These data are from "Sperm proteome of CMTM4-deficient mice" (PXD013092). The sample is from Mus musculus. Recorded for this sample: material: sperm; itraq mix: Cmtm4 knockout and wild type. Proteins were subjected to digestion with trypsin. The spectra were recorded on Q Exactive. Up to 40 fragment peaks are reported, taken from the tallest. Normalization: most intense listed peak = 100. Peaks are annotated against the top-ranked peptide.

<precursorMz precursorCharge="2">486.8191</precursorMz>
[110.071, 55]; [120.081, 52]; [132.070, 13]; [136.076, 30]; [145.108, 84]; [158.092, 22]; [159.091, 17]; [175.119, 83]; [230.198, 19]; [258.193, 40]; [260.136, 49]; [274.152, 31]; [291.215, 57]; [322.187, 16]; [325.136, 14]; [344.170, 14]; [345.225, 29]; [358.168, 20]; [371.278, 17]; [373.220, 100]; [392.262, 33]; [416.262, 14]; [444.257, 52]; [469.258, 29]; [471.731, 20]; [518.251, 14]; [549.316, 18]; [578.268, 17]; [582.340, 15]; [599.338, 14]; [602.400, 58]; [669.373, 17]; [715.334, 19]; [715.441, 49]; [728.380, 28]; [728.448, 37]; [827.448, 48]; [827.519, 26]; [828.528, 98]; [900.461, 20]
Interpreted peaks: 145.11 cleaved tag | 158.09 y1-NH3 | 175.12 y1 | 230.20 a1 | 258.19 b1 | 371.28 b2 | 715.44 y6
Possible sequences: {"[+144.1021]-LLSIVQR": "50%", "[+144.1021]-LLVTNLR": "5%", "something else": "45%"}
Another sequence also explains some of the peaks.